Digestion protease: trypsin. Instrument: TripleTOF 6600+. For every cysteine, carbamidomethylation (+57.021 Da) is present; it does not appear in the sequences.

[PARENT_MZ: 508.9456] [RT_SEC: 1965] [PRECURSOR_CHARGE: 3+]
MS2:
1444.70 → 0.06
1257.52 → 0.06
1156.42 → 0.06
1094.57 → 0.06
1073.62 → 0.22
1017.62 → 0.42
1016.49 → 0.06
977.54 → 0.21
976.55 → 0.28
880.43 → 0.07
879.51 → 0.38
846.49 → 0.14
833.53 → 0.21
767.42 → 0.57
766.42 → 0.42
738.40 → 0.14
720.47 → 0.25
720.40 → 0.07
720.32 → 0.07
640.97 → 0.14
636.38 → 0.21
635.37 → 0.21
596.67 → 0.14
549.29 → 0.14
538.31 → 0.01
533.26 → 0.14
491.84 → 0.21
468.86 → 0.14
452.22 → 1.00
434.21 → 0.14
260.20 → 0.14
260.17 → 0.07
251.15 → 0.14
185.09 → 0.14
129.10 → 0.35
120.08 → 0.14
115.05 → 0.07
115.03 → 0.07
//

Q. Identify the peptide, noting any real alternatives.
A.
1. HLSNPPLMDFLLK | high

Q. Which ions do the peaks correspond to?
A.
immonium F 120.08
y1-H2O 129.10
b2 251.15
y2 260.20
b4-H2O 434.21
b4 452.22
y5 635.37
y6 766.42
y7 879.51
y8 976.55
y9 1073.62

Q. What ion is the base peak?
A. The m/z 452.22 peak is b4, meaning the first 4 residues (HLSN), charge 1+.